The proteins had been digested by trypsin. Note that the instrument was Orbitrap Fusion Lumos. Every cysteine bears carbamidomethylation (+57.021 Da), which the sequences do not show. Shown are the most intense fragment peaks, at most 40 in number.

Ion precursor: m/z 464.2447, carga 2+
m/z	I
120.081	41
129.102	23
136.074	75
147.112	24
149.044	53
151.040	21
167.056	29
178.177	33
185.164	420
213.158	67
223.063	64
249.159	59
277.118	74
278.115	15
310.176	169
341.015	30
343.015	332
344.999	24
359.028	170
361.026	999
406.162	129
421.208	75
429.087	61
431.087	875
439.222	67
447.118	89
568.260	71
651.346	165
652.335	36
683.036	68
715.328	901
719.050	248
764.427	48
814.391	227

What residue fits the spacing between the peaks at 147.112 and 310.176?
A difference of 163.064 is observed; it matches tyrosine (Y), residue mass 163.063.

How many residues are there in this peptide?
Peptide length = 7 residues.

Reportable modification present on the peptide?
No, none to report.

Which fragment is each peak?
- immonium F, 120.081
- y1-H2O, 129.102
- immonium Y, 136.074
- y1, 147.112
- a2, 185.164
- b2, 213.158
- y2, 310.176
- int(FEE), 406.162
- y3-H2O, 421.208
- y3, 439.222
- y4, 568.260
- y5, 715.328
- y6, 814.391

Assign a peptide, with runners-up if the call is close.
{"LVFEEYK": "firm, 99%"}

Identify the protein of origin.
Annexin B10 (AnxB10, P22465), residues 209 to 215 (not unique: other genes encoding it, 1).

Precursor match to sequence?
The mass error is -0.1 ppm, as the calculated m/z is 464.2447.

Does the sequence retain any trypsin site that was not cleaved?
Missed sites: 0.